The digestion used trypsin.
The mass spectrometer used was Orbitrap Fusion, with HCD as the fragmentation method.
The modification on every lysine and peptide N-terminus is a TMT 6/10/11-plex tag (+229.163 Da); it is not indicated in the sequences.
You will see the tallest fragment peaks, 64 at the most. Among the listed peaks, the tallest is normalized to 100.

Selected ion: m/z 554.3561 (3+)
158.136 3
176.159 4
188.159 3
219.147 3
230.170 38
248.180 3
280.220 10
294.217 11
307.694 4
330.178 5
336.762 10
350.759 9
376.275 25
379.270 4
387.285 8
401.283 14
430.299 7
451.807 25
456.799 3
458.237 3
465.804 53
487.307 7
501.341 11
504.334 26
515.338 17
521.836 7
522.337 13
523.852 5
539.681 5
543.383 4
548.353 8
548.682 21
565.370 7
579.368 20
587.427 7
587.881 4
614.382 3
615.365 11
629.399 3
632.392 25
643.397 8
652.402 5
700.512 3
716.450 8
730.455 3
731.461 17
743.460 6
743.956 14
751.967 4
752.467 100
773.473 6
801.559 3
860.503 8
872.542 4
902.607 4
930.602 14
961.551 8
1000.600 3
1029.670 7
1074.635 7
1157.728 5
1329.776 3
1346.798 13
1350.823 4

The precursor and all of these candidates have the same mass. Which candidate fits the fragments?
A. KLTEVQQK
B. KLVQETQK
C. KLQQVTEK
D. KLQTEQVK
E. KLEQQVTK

Answer A: KLTEVQQK. b and y ion matches: 20 for A, 11 for B, 8 for C, 8 for D and 8 for E.

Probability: 0.99
Assignments:
* 230.17 = tag ion
* 294.22 = b1(2+)
* 350.76 = b2(2+)
* 376.28 = y1
* 401.28 = b3(2+)
* 456.80 = b4-H2O(2+)
* 465.80 = b4(2+)
* 487.31 = y2-NH3
* 504.33 = y2
* 515.34 = b5(2+)
* 548.35 = parent-H2O(3+)
* 548.68 = parent-NH3(3+)
* 579.37 = b6(2+)
* 587.43 = b1
* 614.38 = y3-H2O
* 615.37 = y3-NH3
* 632.39 = y3
* 643.40 = b7(2+)
* 700.51 = b2
* 731.46 = y4
* 801.56 = b3
* 860.50 = y5
* 902.61 = a4
* 930.60 = b4
* 961.55 = y6
* 1029.67 = b5
* 1074.64 = y7
* 1157.73 = b6